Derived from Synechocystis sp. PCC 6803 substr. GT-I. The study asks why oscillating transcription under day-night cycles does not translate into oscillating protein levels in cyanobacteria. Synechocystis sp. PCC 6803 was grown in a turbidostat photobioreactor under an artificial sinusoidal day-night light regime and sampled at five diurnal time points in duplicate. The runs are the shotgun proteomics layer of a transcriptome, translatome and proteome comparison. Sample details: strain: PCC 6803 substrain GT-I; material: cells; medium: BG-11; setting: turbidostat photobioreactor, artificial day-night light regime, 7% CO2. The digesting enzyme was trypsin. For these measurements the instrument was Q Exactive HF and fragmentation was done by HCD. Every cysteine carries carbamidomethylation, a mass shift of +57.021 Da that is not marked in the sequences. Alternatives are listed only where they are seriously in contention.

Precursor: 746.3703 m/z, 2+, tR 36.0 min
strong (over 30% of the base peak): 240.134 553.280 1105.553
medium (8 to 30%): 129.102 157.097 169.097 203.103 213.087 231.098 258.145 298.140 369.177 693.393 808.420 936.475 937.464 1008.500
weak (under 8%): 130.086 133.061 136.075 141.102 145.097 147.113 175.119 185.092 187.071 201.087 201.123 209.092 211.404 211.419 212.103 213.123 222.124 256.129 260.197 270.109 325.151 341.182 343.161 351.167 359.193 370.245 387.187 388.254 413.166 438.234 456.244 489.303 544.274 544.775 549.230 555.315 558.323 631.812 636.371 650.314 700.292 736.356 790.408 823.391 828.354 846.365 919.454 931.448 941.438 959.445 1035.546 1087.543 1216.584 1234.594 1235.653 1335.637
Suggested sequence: GVTEPAEDGFTQIK, probability 0.99
PTMs: none; Theoretical neutral mass: 1490.7253 Da; Intensity explained: 82%; Bond coverage: 12 of 13; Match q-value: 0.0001; Species: Synechocystis sp.; Stretches of unproven order: G1-V2
Fragment assignments:
y1	147.113
y2	260.197
y3	388.254
y4	489.303
y5	636.371
y6	693.393
y7	808.420
y8	937.464
y9	1008.500
y10	1105.553
y10²⁺	553.280
y11	1234.594
y12	1335.637
b2	157.097
b3	258.145
b4	387.187
y1-NH3	130.086
y3-H2O	370.245
y7-H2O	790.408
y8-H2O	919.454
y10-H2O	1087.543
y10-H2O²⁺	544.274
y11-H2O	1216.584
b3-H2O	240.134
b4-H2O	369.177
a2	129.102
a4	359.193
internal PA-CO	141.102
internal PA	169.097
internal AE	201.087
internal VT	201.123
internal TE-CO	203.103
internal TE-H2O	213.087
internal TE	231.098
internal EPA	298.140
internal PAED	413.166
y10-H2O²⁺ M+1	544.775